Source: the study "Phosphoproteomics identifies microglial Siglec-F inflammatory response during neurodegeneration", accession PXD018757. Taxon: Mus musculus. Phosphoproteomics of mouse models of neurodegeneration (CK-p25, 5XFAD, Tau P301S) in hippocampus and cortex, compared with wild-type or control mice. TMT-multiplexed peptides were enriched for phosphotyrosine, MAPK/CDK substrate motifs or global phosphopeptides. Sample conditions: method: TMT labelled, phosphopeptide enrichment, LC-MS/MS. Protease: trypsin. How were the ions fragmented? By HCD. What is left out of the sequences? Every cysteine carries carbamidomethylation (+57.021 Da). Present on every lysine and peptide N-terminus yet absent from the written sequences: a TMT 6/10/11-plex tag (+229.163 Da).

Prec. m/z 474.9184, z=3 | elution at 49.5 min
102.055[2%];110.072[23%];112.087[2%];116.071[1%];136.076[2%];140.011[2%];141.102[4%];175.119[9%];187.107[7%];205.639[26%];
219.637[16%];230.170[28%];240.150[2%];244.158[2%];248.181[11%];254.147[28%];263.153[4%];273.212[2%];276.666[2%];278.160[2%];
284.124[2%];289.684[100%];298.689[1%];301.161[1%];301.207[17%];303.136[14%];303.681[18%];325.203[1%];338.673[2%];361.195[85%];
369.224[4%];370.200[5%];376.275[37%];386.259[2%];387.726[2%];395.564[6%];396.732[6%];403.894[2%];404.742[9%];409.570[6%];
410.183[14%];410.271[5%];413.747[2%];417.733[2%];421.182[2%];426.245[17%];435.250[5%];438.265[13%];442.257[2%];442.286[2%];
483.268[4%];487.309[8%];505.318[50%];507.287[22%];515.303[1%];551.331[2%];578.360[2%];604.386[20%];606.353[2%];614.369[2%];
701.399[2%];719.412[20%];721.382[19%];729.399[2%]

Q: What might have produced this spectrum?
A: AHS[+79.9663]VDVEK [very strong]

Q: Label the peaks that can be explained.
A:
m/z 102.055: Imm-E
m/z 110.072: Imm-H
m/z 219.637: b2++
m/z 230.170: tag ion
m/z 244.158: y2-H2O++
m/z 254.147: b3-H3PO4++
m/z 273.212: a1+
m/z 301.207: b1+
m/z 303.136: b3++
m/z 303.681: b4-H3PO4++
m/z 361.195: b5-H3PO4++
m/z 376.275: y1+
m/z 410.183: b5++
m/z 410.271: a2+
m/z 438.265: b2+
m/z 442.257: p-H3PO4+++
m/z 487.309: y2-H2O+
m/z 505.318: y2+
m/z 507.287: b3-H3PO4+
m/z 604.386: y3+
m/z 606.353: b4-H3PO4+
m/z 701.399: y4-H2O+
m/z 719.412: y4+
m/z 721.382: b5-H3PO4+

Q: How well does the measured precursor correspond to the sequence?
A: Against the calculated m/z of 474.9180, the error is +0.9 ppm.

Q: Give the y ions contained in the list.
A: y1, y2, y3 and y4.